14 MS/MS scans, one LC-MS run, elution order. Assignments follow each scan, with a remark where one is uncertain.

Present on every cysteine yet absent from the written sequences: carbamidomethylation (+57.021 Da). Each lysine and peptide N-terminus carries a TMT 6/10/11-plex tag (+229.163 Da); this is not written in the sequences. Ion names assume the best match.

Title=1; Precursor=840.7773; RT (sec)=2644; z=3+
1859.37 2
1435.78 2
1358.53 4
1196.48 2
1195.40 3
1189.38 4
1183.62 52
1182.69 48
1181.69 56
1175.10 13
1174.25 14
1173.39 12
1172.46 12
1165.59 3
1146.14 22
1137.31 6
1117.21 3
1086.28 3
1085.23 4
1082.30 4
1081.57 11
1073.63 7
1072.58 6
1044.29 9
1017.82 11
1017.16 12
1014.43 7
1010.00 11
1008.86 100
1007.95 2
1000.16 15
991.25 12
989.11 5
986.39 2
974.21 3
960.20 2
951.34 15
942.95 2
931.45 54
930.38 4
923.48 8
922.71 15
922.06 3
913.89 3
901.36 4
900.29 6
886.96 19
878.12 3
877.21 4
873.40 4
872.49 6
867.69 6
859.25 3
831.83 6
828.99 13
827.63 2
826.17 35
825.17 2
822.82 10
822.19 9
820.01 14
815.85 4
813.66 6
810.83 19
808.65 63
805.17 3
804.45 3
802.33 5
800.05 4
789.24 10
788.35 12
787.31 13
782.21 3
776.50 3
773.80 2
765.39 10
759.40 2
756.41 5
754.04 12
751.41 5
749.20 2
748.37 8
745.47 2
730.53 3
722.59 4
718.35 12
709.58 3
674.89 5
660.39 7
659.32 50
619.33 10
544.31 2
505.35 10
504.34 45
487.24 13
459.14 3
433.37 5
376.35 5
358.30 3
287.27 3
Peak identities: y1 +K = 376.35, y2 +G = 433.37, y3 +A = 504.34, y4 +D = 619.33, y5 +E = 748.37, y8++ +KNE = 674.89, y9 +S = 1435.78, y9++ = 718.35, y10++ +A = 754.04, y11++ +N = 810.83, y13++ +QI = 931.45, y14++ +D = 989.11, y15++ +G = 1017.82, b1 +G = 287.27, b3 +AE = 487.24, b4 +G = 544.31, b5 +D = 659.32, b6 +Q = 787.31, b7 +I = 900.29, b8 +N = 1014.43, b10 +AS = 1172.46, b11++ +K = 765.39, b12++ +N = 822.82, b13++ +E = 886.96, b14++ +E = 951.34, b15++ +D = 1008.86, b16++ +A = 1044.29, b11-H2O++ = 756.41, b15-H2O++ = 1000.16, a3 = 459.14, y3 13C = 505.35, b5 13C = 660.39, y5 13C = 749.20, b7 13C = 901.36
Rank 1: GAEGDQINASKNEEDAGK
Probability correct: 99%
Close rivals: none
Taxon: Homo sapiens; Order not fixed by the main ion series: A2-E3

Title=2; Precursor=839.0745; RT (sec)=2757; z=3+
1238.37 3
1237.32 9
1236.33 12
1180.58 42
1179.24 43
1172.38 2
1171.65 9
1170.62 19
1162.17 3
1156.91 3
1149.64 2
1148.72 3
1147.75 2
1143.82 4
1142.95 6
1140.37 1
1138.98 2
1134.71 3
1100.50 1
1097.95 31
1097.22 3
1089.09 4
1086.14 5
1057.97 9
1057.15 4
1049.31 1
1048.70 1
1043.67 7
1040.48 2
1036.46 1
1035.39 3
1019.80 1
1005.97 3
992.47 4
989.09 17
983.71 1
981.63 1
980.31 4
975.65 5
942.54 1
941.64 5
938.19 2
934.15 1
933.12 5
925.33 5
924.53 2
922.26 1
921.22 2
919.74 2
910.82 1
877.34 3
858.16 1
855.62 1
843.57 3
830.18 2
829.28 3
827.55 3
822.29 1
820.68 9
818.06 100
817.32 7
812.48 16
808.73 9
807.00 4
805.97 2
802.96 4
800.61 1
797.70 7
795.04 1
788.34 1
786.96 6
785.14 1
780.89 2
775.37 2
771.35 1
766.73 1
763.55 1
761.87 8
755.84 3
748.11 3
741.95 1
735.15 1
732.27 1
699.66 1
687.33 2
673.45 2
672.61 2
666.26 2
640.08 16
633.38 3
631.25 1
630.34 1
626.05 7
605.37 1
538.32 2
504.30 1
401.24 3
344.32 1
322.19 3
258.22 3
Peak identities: y3 +PER = 401.24, y4 +H = 538.32, y6 +YQ = 829.28, y7 +Y = 992.47, y9 +PF = 1236.33, y10++ +K = 797.70, y12++ +QC = 941.64, y13++ +E = 1005.97, y14++ +C = 1086.14, b3 +NCE = 633.38, b6++ +QCK = 640.08, b8++ +PF = 761.87, b9++ +Y = 843.57, b11++ +YQ = 989.09, b12++ +H = 1057.97, b14++ +PE = 1170.62, y6-NH3 = 812.48, y9 13C = 1237.32
Rank 1: NCEQCKPFYYQHPER picked at isotope +1
Probability correct: 99%
Close rivals: none
Taxon: Homo sapiens; Order not fixed by the main ion series: Q4-C5, P7-F8, Y10-Q11, P13-E14

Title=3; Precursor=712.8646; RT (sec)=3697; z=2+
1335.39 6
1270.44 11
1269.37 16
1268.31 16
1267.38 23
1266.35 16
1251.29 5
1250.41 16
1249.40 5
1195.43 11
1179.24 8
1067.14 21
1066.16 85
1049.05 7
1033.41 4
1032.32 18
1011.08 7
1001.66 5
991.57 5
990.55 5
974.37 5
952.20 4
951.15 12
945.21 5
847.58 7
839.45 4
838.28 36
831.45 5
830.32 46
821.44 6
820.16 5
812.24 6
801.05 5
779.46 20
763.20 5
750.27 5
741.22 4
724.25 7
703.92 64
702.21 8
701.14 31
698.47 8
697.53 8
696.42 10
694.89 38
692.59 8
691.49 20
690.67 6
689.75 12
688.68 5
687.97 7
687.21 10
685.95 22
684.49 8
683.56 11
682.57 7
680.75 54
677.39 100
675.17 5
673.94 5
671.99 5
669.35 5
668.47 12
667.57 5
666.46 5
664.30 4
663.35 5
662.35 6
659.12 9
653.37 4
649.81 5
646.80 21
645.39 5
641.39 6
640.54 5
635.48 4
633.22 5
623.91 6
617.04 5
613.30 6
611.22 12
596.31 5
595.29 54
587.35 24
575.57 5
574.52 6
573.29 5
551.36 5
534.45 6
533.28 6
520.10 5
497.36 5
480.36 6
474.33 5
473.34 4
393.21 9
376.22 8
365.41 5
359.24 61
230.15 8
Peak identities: y3 +LAR = 359.24, y4 +D = 474.33, y5 +L = 587.35, y6 +N = 701.14, y7 +E = 830.32, y8 +N[+0.9840] = 945.21, y9 +S = 1032.32, b1 +Y = 393.21, b2 +S = 480.36, b3 +N[+0.9840] = 595.29, b4 +E = 724.25, b5 +N = 838.28, b6 +L = 951.15, b7 +D = 1066.16, b8 +L = 1179.24, b9 +A = 1250.41, y7-H2O = 812.24, a4 = 696.42, precursor-H2O++ = 703.92, b3 13C = 596.31, y6 13C = 702.21, y7 13C = 831.45, b5 13C = 839.45, b6 13C = 952.20, y9 13C = 1033.41, b7 13C = 1067.14, b9 13C = 1251.29
Rank 1: YSN[+0.9840]ENLDLAR
Probability correct: 99%
Close rivals: none
Taxon: Homo sapiens; Order not fixed by the main ion series: none

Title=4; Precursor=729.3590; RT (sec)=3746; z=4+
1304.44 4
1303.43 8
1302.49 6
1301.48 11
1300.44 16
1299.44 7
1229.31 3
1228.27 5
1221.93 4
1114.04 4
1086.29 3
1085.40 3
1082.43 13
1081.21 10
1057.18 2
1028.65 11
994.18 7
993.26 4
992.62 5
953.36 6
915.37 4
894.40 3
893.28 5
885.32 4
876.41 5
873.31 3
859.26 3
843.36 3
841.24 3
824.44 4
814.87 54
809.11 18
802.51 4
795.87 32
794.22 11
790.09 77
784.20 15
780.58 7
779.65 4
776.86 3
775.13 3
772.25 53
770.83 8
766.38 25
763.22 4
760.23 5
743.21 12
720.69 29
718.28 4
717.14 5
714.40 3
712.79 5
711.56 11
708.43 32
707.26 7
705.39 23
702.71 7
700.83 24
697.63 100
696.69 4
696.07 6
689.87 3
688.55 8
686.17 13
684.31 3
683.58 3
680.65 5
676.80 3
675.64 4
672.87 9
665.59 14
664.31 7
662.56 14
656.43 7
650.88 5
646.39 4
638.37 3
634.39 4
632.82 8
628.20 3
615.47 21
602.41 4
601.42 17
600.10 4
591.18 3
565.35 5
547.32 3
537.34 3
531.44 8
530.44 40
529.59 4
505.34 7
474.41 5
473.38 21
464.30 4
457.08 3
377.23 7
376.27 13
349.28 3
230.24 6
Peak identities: y1 +K = 376.27, y2 +P = 473.38, y3 +G = 530.44, y4 +A = 601.42, y5 +S = 688.55, y6 +N = 802.51, y18+++ = 672.87, b17+++ = 662.56, b18++ +A = 1028.65, b18+++ = 686.17, b19++ +G = 1057.18, b20++ +N = 1114.04, b20+++ = 743.21, b21+++ +S = 772.25, b22+++ +A = 795.87, y14-H3PO4++ = 720.69, b3-H2O = 537.34, b12-H2O++ = 770.83, b10++ or b16-H2O+++ = 632.82, b23+++ or b24-H3PO4+++ = 814.87, y2 13C = 474.41, y3 13C = 531.44, y4 13C = 602.41
Rank 1: SHTSEGAHLDIT[+79.9663]PNSGAAGNSAGPK
Probability correct: 40%
Close rivals: SHTS[+79.9663]EGAHLDITPNSGAAGNSAGPK, probability 20%; SHT[+79.9663]SEGAHLDITPNSGAAGNSAGPK, probability 15%; S[+79.9663]HTSEGAHLDITPNSGAAGNSAGPK, probability 15%
Taxon: Homo sapiens

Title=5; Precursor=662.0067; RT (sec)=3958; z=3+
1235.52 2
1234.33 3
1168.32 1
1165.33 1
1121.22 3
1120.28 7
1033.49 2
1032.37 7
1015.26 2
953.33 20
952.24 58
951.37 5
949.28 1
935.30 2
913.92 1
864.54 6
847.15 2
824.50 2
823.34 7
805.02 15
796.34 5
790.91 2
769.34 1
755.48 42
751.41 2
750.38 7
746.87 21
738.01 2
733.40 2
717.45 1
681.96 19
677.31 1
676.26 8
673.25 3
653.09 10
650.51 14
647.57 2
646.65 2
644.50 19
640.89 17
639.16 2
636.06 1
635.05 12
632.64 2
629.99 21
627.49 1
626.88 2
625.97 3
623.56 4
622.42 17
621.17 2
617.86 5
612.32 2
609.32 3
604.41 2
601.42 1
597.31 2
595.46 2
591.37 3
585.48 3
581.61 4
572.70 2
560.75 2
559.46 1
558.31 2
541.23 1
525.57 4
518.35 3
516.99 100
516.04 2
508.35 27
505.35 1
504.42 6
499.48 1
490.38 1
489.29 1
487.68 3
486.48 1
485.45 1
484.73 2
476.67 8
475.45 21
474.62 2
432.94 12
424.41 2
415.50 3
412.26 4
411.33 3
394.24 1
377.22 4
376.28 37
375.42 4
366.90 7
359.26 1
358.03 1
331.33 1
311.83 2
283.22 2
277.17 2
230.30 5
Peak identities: y1 +K = 376.28, y2 +V = 475.45, y3 +M[+15.9949] = 622.42, y4 +Q = 750.38, y5 +N = 864.54, y5++ = 432.94, y7++ +PA = 516.99, b4 = 676.26, b5 +F = 823.34, b6 +E = 952.24, b9++ +PAN = 617.86, b10++ +Q = 681.96, b11++ +M[+15.9949] = 755.48, b12++ +V = 805.02, y3-H2O = 604.41, y1 13C = 377.22, y3 13C = 623.56, b4 13C = 677.31, y4 13C = 751.41, b5 13C = 824.50, b6 13C = 953.33
Rank 1: TNACFEPANQM[+15.9949]VK
Probability correct: 99%
Close rivals: none
Order not fixed by the main ion series: T1-C4, P7-A8

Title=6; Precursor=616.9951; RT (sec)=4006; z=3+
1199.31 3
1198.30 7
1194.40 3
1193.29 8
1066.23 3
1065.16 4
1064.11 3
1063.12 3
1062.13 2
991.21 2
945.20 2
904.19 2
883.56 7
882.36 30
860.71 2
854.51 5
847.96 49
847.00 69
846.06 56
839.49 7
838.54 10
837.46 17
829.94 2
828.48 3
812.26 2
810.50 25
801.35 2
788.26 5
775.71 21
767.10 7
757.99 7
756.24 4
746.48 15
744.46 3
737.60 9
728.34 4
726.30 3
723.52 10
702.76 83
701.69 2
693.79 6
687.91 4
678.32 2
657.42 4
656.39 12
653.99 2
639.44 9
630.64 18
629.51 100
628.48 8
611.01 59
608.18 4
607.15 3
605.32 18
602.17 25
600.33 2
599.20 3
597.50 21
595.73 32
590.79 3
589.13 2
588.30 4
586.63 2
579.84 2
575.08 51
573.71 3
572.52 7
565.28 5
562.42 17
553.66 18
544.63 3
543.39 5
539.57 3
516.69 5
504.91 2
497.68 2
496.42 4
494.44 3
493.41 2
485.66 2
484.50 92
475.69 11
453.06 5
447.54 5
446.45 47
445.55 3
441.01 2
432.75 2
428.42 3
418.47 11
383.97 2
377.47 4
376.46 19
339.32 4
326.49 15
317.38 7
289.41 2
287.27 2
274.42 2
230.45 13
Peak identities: y1 +K = 376.46, y2 +V = 475.69, y3 +P = 572.52, y4 +G = 629.51, y5 +D = 744.46, y9++ = 597.50, y10++ +I = 653.99, y11++ +P = 702.76, y12++ +E = 767.10, b1 +S = 317.38, b2 +E = 446.45, b3 +P = 543.39, b4 +I = 656.39, b8++ = 553.66, b9++ +D = 611.01, b10++ +G = 639.44, b12++ +PV = 737.60, b2-H2O = 428.42, b9-H2O++ = 602.17, a1 = 289.41, a2 = 418.47, y1 13C = 377.47, b2 13C = 447.54, y3 13C = 573.71, y4 13C = 630.64, b4 13C = 657.42
Rank 1: SEPIPESNDGPVK with a sodium ion in place of a proton (+21.982 Da) (unlocalised)
Probability correct: 90%
Close rivals: none
Taxon: Homo sapiens

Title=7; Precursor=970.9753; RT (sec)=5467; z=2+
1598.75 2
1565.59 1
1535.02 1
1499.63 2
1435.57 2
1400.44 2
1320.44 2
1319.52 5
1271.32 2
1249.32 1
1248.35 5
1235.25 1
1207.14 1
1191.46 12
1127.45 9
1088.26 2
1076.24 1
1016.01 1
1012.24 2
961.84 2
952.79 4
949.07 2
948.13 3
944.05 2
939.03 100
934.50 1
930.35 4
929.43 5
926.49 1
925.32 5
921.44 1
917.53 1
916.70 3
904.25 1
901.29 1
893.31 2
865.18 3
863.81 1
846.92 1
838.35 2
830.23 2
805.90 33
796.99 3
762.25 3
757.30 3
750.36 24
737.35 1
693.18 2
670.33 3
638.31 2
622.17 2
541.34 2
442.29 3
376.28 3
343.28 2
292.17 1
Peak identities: y6 = 750.36, y7 +N[+0.9840] = 865.18, y10 +CVM[+15.9949] = 1271.32, y13 +VVE = 1598.75, b2 +LV = 442.29, b3 +V = 541.34, b4 +E = 670.33, b6 +CV = 929.43, b8 +M[+15.9949]N[+0.9840] = 1191.46
Rank 1: LVVECVM[+15.9949]N[+0.9840]NVTCTR
Probability correct: 98%
Close rivals: none
Taxon: Homo sapiens; Order not fixed by the main ion series: C5-V6, N9-R14

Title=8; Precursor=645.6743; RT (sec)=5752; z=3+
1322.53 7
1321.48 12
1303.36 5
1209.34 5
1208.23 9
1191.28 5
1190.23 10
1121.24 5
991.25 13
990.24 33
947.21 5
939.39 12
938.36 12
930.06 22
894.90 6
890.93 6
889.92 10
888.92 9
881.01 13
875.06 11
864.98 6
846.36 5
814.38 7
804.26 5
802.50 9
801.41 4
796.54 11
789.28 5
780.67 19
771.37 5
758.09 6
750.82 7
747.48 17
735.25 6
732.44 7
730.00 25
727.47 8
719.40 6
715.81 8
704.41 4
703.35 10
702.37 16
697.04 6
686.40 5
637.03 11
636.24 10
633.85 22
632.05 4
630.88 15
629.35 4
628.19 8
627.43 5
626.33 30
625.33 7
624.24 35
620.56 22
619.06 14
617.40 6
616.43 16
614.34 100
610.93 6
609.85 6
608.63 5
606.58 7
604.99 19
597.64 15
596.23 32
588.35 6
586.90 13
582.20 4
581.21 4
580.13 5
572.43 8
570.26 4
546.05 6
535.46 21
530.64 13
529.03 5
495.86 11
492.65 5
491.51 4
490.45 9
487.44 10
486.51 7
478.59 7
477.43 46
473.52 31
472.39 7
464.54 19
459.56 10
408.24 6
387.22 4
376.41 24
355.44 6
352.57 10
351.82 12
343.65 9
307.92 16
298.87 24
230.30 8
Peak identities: y1 +K = 376.41, y2 +T = 477.43, y3 +H = 614.34, y3++ = 307.92, y4 +I = 727.47, y6++ +MS = 473.52, y11++ = 732.44, b2 +LE = 472.39, b4 +SG = 616.43, b5 +M = 747.48, b7++ +QN[+0.9840] = 495.86, b9++ +MS = 604.99, b11++ +IH = 730.00, b12++ +T = 780.67, y5-H2O = 796.54, y6-H2O++ = 464.54, b9-H2O++ = 596.23, y2 13C = 478.59, b4 13C = 617.40
Rank 1: LESGMQN[+0.9840]MSIHTK
Probability correct: 95%
Close rivals: none
Taxon: Homo sapiens; Order not fixed by the main ion series: L1-E2, S3-G4, Q6-N7, M8-S9

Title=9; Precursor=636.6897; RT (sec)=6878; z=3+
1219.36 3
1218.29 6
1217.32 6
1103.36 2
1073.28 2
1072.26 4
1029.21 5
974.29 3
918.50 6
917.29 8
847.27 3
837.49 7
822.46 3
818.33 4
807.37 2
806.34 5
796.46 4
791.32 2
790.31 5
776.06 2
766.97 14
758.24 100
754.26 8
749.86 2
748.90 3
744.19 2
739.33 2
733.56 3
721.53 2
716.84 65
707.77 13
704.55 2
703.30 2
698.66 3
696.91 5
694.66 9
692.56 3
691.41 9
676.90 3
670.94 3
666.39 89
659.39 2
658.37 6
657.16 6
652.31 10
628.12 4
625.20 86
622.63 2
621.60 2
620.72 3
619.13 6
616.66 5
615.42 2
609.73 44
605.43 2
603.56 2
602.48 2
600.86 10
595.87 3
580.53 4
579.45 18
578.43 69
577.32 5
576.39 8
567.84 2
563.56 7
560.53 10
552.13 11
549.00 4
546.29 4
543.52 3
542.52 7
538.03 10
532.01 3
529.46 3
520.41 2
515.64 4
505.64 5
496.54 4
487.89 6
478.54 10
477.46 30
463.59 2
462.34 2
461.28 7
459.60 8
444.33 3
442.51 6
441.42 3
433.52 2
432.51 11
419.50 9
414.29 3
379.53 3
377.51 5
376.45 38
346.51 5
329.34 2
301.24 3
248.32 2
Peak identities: y1 +K = 376.45, y2 +T = 477.46, y3 +T = 578.43, y4 +I = 691.41, y8++ = 576.39, b1 +V = 329.34, b2 +L = 442.51, b3 +S = 529.46, b8++ = 552.13, b9++ +D = 609.73, b11++ +IT = 716.84, b12++ +T = 766.97, y3-H2O = 560.53, b11-H2O++ = 707.77, b12-H2O++ = 758.24, y1 13C = 377.51, y2 13C = 478.54, y3 13C = 579.45, y4 13C = 692.56
Rank 1: VLSEVCGQDITTK
Probability correct: 99%
Close rivals: none
Taxon: Homo sapiens; Order not fixed by the main ion series: E4-V5, C6-Q8

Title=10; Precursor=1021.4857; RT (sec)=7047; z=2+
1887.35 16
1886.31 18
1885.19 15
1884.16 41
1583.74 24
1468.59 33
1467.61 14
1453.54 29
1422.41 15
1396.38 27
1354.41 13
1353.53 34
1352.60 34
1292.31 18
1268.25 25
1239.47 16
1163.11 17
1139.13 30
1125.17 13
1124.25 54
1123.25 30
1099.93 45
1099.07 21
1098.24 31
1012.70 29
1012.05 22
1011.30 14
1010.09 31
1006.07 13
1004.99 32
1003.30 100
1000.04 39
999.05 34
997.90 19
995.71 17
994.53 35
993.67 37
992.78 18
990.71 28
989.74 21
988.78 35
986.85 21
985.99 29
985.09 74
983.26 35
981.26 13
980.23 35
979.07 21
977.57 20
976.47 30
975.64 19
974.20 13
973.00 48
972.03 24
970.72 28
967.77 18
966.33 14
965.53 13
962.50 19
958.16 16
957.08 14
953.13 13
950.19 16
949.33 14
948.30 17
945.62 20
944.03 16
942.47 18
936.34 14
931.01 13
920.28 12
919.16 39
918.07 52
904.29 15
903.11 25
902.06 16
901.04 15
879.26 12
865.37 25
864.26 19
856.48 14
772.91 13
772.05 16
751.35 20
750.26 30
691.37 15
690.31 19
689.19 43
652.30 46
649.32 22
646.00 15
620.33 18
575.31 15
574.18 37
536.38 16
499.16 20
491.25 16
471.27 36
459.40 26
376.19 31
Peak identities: y1 +K = 376.19, y3 +LC = 649.32, y4 +T = 750.26, y5 +E = 879.26, y9 = 1352.60, y10 +D = 1467.61, b3 +NDD = 574.18, b4 +D = 689.19, precursor-H2O++ = 1012.05, b3 13C = 575.31, b4 13C = 690.31, y9 13C = 1353.53
Rank 1: NDDDNDIMETLCK picked at isotope +1
Probability correct: 90%
Close rivals: NDDDN[+0.9840]DIMETLCK, probability 5%
Taxon: Homo sapiens; Order not fixed by the main ion series: N1-D3, N5-M8, L11-C12

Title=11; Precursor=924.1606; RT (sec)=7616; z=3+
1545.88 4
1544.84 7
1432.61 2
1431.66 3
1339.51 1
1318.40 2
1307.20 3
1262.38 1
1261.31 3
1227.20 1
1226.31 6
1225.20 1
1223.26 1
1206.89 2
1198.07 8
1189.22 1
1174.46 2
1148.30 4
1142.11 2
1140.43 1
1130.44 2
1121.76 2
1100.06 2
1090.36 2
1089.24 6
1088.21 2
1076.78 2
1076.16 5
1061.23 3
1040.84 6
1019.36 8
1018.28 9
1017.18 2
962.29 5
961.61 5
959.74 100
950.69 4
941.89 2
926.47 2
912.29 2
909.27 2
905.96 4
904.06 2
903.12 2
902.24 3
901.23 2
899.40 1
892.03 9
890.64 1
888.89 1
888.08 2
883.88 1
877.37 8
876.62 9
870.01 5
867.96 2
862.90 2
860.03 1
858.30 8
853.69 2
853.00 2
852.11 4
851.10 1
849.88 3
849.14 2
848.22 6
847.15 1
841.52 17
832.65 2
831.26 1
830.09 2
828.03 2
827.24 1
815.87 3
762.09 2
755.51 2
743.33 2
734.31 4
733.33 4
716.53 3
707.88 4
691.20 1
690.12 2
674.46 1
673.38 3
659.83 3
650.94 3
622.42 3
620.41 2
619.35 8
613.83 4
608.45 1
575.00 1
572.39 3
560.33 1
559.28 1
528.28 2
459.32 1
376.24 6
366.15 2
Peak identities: y1 +K = 376.24, y3 +QD = 619.35, y4 +N[+0.9840] = 734.31, y5 +N = 848.22, y7 +VA = 1018.28, y8 +A = 1089.24, y9 +H = 1226.31, y21++ = 1206.89, b9 = 1148.30, b10 +I = 1261.31, b11++ +G = 659.83, b12 +L = 1431.66, b13 +I = 1544.84, b14++ +H = 841.52, b15++ +A = 876.62, y6-NH3 = 902.24, y3 13C = 620.41, y5 13C = 849.14, y6-NH3 13C = 903.12, y8 13C = 1090.36, y9 13C = 1227.20, b10 13C = 1262.38, b12 13C = 1432.61, b13 13C = 1545.88
Rank 1: QTIGNSCGTIGLIHAVANN[+0.9840]QDK
Probability correct: 55%
Close rivals: QTIGNSCGTIGLIHAVAN[+0.9840]NQDK, probability 30%; QTIGNSCGTIGLIHAVANNQ[+0.9840]DK, probability 10%
Taxon: Homo sapiens

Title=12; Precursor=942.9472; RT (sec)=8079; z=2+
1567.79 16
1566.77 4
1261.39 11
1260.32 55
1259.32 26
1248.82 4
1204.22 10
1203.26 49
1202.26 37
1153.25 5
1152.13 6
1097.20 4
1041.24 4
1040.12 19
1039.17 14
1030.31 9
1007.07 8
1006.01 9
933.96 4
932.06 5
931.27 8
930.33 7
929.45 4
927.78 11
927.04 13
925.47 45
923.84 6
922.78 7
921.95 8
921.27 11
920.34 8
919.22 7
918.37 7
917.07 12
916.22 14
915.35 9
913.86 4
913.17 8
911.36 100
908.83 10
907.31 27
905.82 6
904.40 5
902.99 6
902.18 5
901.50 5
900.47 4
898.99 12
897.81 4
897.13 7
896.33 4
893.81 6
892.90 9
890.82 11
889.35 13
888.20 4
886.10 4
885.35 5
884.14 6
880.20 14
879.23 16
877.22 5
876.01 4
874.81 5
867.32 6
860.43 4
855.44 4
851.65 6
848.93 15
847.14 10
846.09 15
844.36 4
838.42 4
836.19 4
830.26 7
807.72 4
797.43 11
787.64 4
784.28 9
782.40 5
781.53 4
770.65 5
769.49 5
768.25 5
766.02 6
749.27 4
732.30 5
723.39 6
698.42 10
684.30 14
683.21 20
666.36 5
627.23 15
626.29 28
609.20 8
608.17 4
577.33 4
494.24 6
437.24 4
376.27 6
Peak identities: y6 = 626.29, y7 +G = 683.21, y8 +Y = 846.09, y9 +C = 1006.01, b5 = 766.02, b6 +L = 879.23, b7 +C = 1039.17, b8 +Y = 1202.26, b9 +G = 1259.32, y6-H2O = 608.17, y6 13C = 627.23, y8 13C = 847.14
Rank 1: VYGGCLCYGPPIENG
Probability correct: 45%
Close rivals: none

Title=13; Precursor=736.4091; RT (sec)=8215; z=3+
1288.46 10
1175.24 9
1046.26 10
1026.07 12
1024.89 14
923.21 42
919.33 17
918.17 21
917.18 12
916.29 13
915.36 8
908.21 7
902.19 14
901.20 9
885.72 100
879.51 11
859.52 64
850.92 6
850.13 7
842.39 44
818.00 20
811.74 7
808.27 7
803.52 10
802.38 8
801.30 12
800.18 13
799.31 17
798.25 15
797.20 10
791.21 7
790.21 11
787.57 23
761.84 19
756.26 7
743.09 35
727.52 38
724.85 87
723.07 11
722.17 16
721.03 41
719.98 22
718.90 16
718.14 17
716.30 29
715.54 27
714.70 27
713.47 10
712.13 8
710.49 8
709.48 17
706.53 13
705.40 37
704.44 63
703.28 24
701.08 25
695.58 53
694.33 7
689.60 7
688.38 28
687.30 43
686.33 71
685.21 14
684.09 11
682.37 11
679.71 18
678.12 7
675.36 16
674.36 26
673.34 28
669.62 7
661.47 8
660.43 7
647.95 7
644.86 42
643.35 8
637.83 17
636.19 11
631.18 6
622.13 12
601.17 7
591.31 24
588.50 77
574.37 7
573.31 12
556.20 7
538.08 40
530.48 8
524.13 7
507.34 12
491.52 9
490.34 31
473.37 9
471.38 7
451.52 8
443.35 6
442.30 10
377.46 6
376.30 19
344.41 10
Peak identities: y1 +K = 376.30, y2 +N = 490.34, y3 +T = 591.31, y10++ = 709.48, y12++ +GF = 811.74, b2 +QL = 471.38, b4 +N[+0.9840]G = 643.35, b8++ = 588.50, b9++ +I = 644.86, b10++ +T = 695.58, b13++ +LNT = 859.52, b10-H2O++ = 686.33, b11-H2O++ = 743.09, y1 13C = 377.46, y2 13C = 491.52
Rank 1: QLN[+0.9840]GFQQEITLNTNK
Probability correct: 95%
Close rivals: none
Taxon: Homo sapiens; Order not fixed by the main ion series: Q1-L2, Q6-E8, L11-N12

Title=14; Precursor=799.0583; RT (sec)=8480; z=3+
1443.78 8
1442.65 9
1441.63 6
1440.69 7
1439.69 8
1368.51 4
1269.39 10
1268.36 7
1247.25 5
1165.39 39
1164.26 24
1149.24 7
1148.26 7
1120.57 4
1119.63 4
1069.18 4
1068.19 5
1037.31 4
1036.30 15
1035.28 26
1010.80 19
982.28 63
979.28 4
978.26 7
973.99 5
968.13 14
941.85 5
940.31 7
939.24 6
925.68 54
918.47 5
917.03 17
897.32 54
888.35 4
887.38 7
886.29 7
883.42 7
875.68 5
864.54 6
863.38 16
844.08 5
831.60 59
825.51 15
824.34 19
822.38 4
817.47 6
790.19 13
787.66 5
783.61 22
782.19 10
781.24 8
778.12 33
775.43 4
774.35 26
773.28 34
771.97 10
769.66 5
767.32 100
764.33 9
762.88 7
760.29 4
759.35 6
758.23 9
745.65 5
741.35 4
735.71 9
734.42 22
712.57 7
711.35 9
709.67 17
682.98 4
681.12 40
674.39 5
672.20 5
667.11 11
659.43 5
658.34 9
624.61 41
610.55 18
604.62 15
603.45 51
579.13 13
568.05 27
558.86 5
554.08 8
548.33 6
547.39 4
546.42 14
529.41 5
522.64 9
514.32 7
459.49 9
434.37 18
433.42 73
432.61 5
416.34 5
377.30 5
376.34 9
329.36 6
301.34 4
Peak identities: y1 +K = 376.34, y2 +G = 433.42, y3 +L = 546.42, y4 +G = 603.45, y5 +M = 734.42, y6 +E = 863.38, y8 +GD = 1035.28, y11++ +CIL = 711.35, b2 +FH = 514.32, b3 +C = 674.39, b5++ +QN[+0.9840] = 459.49, b7++ +GC = 568.05, b8++ +I = 624.61, b9++ +L = 681.12, b10++ +G = 709.67, b11++ +D = 767.32, b12++ +E = 831.60, b13++ +M = 897.32, b14++ +G = 925.68, b15++ +L = 982.28, b16++ +G = 1010.80, b11-NH3++ or b11-H2O++ = 758.23, y2 13C = 434.37, y3 13C = 547.39, y4 13C = 604.62, y6 13C = 864.54, y8 13C = 1036.30
Rank 1: FHCQN[+0.9840]GCILGDEMGLGK
Probability correct: 98%
Close rivals: none
Taxon: Homo sapiens; Order not fixed by the main ion series: F1-H2, Q4-N5

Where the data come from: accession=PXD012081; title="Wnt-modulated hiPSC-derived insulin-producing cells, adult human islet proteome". Biological source: Homo sapiens. Sample details: run type: fraction series; material: hiPSC-derived pancreatic endocrine cells and adult pancreatic islets (mixed in TMT pool); extract: basic pH reversed-phase peptide fraction. The proteins underwent trypsin digestion. The mass spectrometer used was Orbitrap Fusion, with CID as the fragmentation method. Low-resolution MS/MS; allow 0.5 m/z on fragment masses.